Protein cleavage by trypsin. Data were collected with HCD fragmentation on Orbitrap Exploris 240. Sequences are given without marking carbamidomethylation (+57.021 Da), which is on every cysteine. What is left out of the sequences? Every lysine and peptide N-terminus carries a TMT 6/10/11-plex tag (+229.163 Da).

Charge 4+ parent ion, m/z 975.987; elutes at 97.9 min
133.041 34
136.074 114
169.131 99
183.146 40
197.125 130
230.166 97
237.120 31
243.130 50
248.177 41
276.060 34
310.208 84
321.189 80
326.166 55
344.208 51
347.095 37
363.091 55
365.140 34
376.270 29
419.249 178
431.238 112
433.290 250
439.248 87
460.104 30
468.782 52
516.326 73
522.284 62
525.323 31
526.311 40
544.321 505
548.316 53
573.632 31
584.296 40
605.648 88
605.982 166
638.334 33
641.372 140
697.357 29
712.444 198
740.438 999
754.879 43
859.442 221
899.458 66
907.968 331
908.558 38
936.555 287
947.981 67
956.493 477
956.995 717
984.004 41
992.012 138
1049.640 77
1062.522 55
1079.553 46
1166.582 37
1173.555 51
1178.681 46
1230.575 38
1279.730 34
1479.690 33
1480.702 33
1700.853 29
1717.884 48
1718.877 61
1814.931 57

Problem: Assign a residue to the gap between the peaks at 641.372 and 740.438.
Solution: For a gap of 99.066, the match is valine (V), with residue mass 99.068.

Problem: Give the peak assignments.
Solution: 133.04: Imm-C(cam) | 136.07: Imm-Y | 169.13: int(PV-CO) | 197.13: int(PV) | 230.17: whole tag | 243.13: int(LE) | 276.06: int(CD) | 310.21: int(LPV) | 344.21: b1 | 347.10: int(CDA) | 363.09: int(SCD) | 365.14: int(YNS) | 376.27: y1 | 431.24: b2 | 433.29: y2 | 439.25: int(PVLE) | 516.33: a3 | 526.31: b3-H2O | 544.32: b3 | 548.32: y3 | 605.65: y14+++ | 605.98: y14+++ M+1 | 641.37: b4 | 697.36: y10++ | 712.44: a5 | 740.44: b5 | 859.44: y13++ | 899.46: y14-NH3++ | 907.97: y14++ | 908.56: a7 | 936.56: b7 | 947.98: y15-NH3++ | 956.49: y15++ | 957.00: y15++ M+1 | 992.01: y16++ | 1049.64: b8 | 1062.52: y7-NH3 | 1079.55: y7 | 1166.58: y8 | 1178.68: b9 | 1279.73: b10 | 1700.85: y13-NH3 | 1717.88: y13 | 1718.88: y13 M+1 | 1814.93: y14

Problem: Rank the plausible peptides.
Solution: {"NSLPVPVLETYNSCDAPPPLNNLSPYRDDGK": 0.99}

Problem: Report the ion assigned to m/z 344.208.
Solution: Identity of m/z 344.208: b1 - the first residue (N), charge 1+.

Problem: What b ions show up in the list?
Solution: b1, b2, b3, b4, b5, b7, b8, b9 and b10.

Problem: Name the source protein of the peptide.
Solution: Actin-binding protein WASF2 (Wasf2, Q8BH43), residues 114 to 144.